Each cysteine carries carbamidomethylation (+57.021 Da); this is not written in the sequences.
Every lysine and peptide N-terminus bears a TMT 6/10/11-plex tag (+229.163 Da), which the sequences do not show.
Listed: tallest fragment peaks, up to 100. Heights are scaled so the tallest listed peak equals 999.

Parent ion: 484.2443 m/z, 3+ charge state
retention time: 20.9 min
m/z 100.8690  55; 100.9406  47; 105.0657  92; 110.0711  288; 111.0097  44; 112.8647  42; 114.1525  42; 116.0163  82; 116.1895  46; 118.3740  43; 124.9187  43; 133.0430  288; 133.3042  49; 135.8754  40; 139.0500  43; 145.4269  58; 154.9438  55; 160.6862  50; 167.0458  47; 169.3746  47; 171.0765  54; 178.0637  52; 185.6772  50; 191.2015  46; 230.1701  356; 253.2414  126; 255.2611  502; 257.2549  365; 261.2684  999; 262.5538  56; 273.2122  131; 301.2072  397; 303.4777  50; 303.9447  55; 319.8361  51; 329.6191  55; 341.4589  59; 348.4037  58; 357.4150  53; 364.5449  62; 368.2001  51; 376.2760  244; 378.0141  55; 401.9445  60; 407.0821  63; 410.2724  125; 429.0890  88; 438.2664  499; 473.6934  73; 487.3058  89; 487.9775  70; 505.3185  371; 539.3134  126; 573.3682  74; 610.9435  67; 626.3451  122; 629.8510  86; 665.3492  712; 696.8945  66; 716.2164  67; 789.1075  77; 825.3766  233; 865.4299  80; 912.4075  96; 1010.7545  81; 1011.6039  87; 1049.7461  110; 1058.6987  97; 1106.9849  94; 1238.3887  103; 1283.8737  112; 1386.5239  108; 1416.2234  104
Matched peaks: 665.3492 (y3), 438.2664 (b2), 301.2072 (b1), 505.3185 (y2), 230.1701 (cleaved tag), 110.0711 (imm. H), 133.0430 (imm. C(cam)), 376.2760 (y1), 825.3766 (y4), 273.2122 (a1), 539.3134 (b3), 410.2724 (a2), 626.3451 (b4), 912.4075 (y5), 487.3058 (y2-H2O)
Candidates:
#1 AHTSCCEK | 0.99
Molecular formula: C53[13C]8H101N15[15N]2O19S2
Theoretical neutral mass: 1449.7110 Da
Mass error: +0.0 ppm
Bonds covered: 7 of 7

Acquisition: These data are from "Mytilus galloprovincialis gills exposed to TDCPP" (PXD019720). The origin of the sample is Mytilus galloprovincialis. The peptides come from proteins digested with trypsin. The mass spectrometer was LTQ Orbitrap Elite.